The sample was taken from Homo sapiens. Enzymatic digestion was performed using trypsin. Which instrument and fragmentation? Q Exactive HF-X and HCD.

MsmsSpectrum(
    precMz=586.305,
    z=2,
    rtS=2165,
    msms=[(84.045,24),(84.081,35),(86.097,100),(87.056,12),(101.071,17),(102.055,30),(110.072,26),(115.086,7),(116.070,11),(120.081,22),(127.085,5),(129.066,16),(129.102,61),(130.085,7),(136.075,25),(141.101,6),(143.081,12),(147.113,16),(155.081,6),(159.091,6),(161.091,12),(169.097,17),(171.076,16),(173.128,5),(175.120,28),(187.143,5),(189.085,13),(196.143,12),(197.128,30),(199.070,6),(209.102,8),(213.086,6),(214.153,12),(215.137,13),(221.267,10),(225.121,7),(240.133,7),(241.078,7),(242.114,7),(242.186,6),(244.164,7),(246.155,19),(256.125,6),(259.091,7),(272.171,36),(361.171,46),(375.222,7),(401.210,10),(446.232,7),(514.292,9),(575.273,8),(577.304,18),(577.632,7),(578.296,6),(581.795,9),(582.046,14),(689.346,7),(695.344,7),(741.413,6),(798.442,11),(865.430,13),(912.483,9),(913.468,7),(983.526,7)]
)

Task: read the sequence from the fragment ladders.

The precursor's neutral mass is 1170.595 Da, given m/z 586.305 and charge 2+.

y series (read from the C-terminus; start 19.018, water plus a proton):
y1 175.120: +156.102 = R
y2 272.171: +97.051 = P
y3 401.210: +129.039 = E
y4 514.292: +113.082 = L/I
y6 741.413: +227.121 = a gap (could be A + R, or L/I + N, or Q + V, in either order)
y7 798.442: +57.029 = G
y8 912.483: +114.041 = N
y9 983.526: +71.043 = A
Spacing between the final y ion and MH+: 188.08 = a gap (could be G + M, or S + T, in either order)

So far the sequence reads {188.08}ANG{227.121}LEPR, with masses in place of the unread parts. Any L could be I.

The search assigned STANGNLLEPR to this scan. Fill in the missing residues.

188.08: ST, 188.080 by calculation
227.121: NL, 227.127 by calculation
Calculated mass 1170.599 Da; observed 1170.595 Da.

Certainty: very strong, 99%
Peaks accounted for: 84.045 imm. E-H2O, 86.097 imm. L/I, 87.056 imm. N, 102.055 imm. E, 161.091 a2, 171.076 b2-H2O, 175.120 y1, 189.085 b2, 242.114 b3-H2O, 272.171 y2, 401.210 y3, 514.292 y4, 577.304 prec-H2O^2, 741.413 y6, 798.442 y7, 912.483 y8, 983.526 y9